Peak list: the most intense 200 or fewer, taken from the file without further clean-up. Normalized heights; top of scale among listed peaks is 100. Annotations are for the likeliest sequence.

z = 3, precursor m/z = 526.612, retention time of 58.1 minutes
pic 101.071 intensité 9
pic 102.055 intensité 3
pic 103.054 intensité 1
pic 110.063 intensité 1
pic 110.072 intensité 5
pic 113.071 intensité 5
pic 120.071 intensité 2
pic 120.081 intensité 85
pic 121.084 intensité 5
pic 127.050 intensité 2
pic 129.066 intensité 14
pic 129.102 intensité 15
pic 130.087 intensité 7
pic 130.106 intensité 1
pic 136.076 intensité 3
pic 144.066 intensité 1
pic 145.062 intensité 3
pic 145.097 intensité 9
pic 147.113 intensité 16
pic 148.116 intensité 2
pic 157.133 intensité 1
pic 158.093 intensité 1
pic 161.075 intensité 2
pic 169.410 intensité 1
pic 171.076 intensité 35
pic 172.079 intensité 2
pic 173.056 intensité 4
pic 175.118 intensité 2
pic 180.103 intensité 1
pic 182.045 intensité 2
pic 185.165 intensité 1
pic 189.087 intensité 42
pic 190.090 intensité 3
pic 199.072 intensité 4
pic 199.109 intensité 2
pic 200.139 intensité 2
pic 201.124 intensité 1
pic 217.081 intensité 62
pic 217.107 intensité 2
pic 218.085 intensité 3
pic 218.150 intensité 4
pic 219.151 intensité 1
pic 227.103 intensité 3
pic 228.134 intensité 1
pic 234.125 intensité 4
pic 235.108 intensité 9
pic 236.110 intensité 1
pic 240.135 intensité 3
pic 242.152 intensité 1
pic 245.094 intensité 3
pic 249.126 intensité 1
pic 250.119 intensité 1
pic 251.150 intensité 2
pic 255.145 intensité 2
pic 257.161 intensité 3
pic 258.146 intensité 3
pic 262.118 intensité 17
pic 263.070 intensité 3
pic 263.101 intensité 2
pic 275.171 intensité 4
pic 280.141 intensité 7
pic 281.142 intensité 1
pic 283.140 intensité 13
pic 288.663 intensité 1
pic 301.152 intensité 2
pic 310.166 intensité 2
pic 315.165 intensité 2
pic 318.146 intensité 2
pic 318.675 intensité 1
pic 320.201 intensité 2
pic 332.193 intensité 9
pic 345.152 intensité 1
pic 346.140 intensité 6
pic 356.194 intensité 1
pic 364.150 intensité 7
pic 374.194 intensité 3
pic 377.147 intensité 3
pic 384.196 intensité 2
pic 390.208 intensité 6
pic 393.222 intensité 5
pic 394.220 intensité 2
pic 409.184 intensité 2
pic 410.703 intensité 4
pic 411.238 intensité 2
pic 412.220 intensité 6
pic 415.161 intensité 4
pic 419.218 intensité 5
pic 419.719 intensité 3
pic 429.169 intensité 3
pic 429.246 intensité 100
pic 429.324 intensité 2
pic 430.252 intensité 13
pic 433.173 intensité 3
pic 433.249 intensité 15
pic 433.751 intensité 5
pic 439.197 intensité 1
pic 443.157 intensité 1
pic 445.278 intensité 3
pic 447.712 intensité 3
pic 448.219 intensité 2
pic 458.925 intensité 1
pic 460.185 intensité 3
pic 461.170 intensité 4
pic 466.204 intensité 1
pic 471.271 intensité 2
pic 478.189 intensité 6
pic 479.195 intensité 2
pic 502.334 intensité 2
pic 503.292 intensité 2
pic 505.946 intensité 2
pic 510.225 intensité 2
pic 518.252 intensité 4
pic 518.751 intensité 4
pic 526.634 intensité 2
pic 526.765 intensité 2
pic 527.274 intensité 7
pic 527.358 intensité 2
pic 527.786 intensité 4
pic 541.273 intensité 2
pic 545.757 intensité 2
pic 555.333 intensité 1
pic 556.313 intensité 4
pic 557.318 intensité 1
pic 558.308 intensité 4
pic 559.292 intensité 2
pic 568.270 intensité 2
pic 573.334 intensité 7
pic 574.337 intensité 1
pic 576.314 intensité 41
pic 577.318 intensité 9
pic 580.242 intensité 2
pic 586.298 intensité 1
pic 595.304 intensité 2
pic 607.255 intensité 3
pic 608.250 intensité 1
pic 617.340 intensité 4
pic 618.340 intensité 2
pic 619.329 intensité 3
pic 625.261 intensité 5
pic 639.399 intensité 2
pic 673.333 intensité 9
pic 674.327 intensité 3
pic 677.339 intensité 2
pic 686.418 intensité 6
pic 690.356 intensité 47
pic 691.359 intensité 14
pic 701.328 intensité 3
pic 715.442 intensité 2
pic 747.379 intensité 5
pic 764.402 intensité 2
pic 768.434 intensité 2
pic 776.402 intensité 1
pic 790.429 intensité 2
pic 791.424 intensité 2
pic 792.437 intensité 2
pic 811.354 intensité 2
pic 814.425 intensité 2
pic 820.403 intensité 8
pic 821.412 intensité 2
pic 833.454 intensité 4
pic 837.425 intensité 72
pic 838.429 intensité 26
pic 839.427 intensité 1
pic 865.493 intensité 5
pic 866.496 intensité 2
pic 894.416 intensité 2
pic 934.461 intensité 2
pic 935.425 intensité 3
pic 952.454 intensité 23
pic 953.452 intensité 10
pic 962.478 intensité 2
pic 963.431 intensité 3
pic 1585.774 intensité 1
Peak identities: no ion series assigned
ID: not identified
Measured neutral mass: 1576.814 Da

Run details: Pellets and lyophilized supernatants were lysed in SDS/TEAB, reduced with DTT, alkylated with IAA and trypsin-digested on S-Trap columns. 1D nanoLC-MS/MS ran on a 75 cm C18 column with a 140 min gradient on an Orbitrap Exploris 480, top-15 DDA. The proteins were cleaved with trypsin. The peptide ions were fragmented by HCD; the mass spectrometer was Orbitrap Exploris 480.